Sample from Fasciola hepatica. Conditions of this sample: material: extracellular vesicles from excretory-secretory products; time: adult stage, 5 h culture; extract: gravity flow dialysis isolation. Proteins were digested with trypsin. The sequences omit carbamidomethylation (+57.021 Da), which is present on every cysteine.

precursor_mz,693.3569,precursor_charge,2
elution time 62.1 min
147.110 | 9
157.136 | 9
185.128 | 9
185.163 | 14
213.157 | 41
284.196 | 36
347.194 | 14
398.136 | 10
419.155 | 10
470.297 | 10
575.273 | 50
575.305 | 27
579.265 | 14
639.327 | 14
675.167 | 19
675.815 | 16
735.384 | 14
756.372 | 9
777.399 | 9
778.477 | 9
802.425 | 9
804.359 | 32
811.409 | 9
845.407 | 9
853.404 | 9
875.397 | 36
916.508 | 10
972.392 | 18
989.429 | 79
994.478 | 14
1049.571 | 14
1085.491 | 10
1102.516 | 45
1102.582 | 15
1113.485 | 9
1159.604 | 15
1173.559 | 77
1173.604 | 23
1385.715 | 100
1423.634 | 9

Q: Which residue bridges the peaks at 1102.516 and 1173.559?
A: The spacing comes out at 71.043. That corresponds to alanine (A), residue mass 71.037.

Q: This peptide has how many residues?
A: A total of 13 residues.

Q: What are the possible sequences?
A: VIAINANDPMAEK - 99%

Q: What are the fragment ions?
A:
mz,ion
1385.715,prec
989.429,y9
1173.559,y11
1102.516,y10
213.157,b2
875.397,y8
284.196,b3
804.359,y7
972.392,y9-17
185.163,a2
347.194,y3
1085.491,y10-17
185.128,internal IA

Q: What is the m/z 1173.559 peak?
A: At m/z 1173.559: y11, corresponding to the last 11 residues (AINANDPMAEK), charge 1+.

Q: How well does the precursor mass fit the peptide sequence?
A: We calculate m/z 693.3583, so the error is -2.0 ppm.

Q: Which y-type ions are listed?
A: y3, y7, y8, y9, y10 and y11.